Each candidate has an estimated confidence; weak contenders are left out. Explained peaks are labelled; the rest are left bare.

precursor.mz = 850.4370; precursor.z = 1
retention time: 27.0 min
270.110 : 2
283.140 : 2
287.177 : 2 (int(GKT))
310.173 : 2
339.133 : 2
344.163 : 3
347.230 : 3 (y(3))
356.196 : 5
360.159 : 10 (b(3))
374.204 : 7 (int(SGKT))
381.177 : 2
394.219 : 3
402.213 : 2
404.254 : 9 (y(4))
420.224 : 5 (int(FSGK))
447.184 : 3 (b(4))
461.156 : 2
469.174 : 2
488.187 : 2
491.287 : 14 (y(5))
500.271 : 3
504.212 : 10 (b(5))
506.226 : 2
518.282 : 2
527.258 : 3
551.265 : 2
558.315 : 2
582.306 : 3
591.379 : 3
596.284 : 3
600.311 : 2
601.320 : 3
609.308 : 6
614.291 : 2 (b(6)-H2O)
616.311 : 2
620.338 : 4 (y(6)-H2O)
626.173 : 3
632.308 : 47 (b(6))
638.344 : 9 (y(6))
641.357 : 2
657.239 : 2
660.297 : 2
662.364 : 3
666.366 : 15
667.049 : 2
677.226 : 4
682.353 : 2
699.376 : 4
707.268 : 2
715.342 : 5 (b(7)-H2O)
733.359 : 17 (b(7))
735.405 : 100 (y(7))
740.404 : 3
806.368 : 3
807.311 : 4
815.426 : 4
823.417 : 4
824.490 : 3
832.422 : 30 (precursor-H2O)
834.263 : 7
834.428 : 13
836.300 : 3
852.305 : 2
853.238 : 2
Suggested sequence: DPFSGKTV
ID confidence: firm, 99%
Formula: C38H59N9O13 | Backbone bonds with an ion: 7 of 7 | Protein match: Desmoplakin (DSP, P15924) | Measured neutral mass: 849.430 Da | Order taken from the database: none

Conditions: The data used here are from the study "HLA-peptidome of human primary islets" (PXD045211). In terms of species, the sample is from Homo sapiens. Experimental condition: material: pancreatic islets; clinical group: non-diabetic donor; treatment: none (untreated); extract: HLA class I-bound peptides (W6/32 immunoprecipitation). Sample preparation did not include digestion with a protease. Data were collected on timsTOF SCP.